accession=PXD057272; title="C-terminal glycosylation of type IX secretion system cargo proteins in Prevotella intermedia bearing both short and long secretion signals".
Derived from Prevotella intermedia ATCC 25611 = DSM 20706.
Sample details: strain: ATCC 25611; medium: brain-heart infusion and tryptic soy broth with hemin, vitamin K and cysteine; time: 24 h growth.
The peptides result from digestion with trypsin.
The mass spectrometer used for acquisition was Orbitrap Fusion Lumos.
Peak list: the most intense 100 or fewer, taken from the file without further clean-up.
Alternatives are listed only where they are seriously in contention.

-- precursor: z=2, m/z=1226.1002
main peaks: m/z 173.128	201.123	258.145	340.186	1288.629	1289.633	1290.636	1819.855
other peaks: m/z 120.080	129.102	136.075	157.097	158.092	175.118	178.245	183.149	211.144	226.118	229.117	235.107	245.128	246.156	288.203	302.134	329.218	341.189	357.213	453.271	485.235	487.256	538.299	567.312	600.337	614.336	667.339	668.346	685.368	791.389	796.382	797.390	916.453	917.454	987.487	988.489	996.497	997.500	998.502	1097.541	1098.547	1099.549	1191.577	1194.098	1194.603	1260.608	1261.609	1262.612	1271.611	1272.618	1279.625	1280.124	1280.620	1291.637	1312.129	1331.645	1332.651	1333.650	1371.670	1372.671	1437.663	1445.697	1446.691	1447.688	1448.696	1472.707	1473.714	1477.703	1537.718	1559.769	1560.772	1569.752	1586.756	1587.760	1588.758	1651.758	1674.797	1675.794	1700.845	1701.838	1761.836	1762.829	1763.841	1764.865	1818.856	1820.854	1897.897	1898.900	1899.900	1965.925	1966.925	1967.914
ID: TVFPLELN(deam)TM(ox)PGFAGSSAYYLR
Probability correct: 85%
Mods: deamidation on N8 and oxidation on M10 | Elemental formula: C113H167N25O34S | Precursor mass error: +1.2 ppm | Share of listed intensity explained: 49% | Bonds covered: 10 of 21 | Source protein: Leucine--tRNA ligase (leuS, A0A2M8MBA4) | Precursor neutral mass: 2450.186 Da
Identified fragments: 175.118: y1, 288.203: y2, 614.336: y4, 685.368: y5, 916.453: y8, 987.487: y9, 1191.577: y11, 1288.629: y12, 1651.758: y15, 201.123: b2, 1260.608: b11, 158.092: y1-NH3, 668.346: y5-NH3, 1271.611: y12-NH3, 1371.670: y13-CH4SO, 1472.707: y14-CH4SO, 1446.691: b13-H2O, 1447.688: b13-NH3, 1819.855: b18-H2O, 173.128: a2, 1194.098: precursor-CH4SO++, 340.186: int PLE, 453.271: int PLEL, 487.256: int FPLE, 120.080: Imm-F, 136.075: Imm-Y, 341.189: int PLE isotope, 917.454: y8 isotope, 988.489: y9 isotope, 1194.603: precursor-CH4SO++ isotope, 1272.618: y12-NH3 isotope, 1289.633: y12 isotope, 1290.636: y12 2nd isotope, 1291.637: y12 3rd isotope, 1372.671: y13-CH4SO isotope, 1448.696: b13-NH3 isotope, 1473.714: y14-CH4SO isotope, 1820.854: b18-H2O isotope